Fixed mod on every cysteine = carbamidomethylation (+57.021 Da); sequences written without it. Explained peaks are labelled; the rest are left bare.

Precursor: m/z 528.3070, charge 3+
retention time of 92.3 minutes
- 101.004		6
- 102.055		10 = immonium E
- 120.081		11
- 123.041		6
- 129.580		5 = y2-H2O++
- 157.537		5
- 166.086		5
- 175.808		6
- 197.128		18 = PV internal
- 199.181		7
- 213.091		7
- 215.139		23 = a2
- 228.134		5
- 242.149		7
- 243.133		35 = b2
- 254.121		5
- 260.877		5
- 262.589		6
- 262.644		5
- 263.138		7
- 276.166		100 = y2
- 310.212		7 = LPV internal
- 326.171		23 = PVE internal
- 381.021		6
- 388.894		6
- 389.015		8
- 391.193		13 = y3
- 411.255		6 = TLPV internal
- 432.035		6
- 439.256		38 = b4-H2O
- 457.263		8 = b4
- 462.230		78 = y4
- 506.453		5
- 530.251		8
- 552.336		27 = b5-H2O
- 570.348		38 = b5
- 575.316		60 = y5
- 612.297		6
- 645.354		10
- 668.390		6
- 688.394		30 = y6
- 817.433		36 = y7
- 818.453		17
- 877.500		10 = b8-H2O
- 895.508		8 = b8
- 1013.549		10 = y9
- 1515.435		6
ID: LELTLPVELLADTR - 0.99
Modifications: none
Chemical formula: C71H123N17O23
Backbone bonds with an ion: 9 of 13
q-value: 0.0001
Protein match: BPI fold-containing family B member 2 (BPIFB2, Q8N4F0)
Position in protein: 108-121
Protein's organism: Homo sapiens
Peptide ends: one end was not made by the enzyme
Order not shown by the fragments: L1-E2, L3-T4, P6-V7, T13-R14

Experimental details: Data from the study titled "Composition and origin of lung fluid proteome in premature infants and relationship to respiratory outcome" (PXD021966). Material from Homo sapiens was analysed. Conditions of this sample: material: tracheal aspirate; clinical group: intubated premature infant with lung injury. Digested with trypsin. Peptides were fragmented with HCD and the spectra were recorded on Q Exactive.